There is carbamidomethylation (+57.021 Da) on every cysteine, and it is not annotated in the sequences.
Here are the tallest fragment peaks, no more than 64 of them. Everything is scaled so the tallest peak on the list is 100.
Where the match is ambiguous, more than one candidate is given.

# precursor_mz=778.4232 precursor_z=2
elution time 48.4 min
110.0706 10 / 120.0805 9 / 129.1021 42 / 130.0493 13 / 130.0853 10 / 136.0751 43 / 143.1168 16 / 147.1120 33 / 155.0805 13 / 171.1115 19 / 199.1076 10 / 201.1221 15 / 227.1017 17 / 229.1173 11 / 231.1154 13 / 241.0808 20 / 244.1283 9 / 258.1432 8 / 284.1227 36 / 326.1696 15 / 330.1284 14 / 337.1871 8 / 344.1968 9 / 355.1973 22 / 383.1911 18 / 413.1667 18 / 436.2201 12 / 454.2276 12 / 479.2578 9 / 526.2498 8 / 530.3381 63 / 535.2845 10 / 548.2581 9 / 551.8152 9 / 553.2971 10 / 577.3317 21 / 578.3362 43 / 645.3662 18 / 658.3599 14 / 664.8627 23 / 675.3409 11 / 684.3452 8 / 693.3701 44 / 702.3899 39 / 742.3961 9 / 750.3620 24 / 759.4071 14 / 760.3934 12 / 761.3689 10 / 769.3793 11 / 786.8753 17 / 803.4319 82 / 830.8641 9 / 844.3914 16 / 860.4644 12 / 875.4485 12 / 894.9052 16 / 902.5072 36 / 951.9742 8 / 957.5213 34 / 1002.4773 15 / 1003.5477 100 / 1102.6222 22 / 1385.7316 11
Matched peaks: 129.1021: y1-H2O | 130.0853: y1-NH3 | 143.1168: a2 | 147.1120: y1 | 155.0805: internal GP | 171.1115: b2 | 199.1076: internal PQ[+0.9840]-CO | 201.1221: internal VT | 227.1017: internal PQ[+0.9840] | 229.1173: internal Q[+0.9840]V | 258.1432: internal VTG | 284.1227: internal GPQ[+0.9840] | 326.1696: internal PQ[+0.9840]V | 383.1911: internal VGPQ[+0.9840] | 436.2201: b5-H2O | 454.2276: b5 | 530.3381: y5 | 535.2845: b6-H2O | 551.8152: y11++ | 553.2971: b6 | 645.3662: y6 | 664.8627: y13++ | 693.3701: y14++ | 702.3899: y7 | 803.4319: y8 | 902.5072: y9 | 1003.5477: y10 | 1102.6222: y11 | 1385.7316: y14
Candidates:
  AVGPQ[+0.9840]VTVTGDGVARK (95%)
Chemical formula: C66H114N20O23; Calculated monoisotopic mass: 1554.8366 Da; Intensity explained: 59%; Backbone bonds with an ion: 10 of 15; Measured neutral mass: 1554.832 Da; Order taken from the database: A1-V2, P4-Q5, G12-R15

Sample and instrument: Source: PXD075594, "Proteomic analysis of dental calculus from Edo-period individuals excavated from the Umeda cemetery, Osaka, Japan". Sample details: organism: Homo sapiens; material: dental calculus (archaeological). Cleavage enzyme: trypsin. Acquired on Q Exactive Plus with HCD.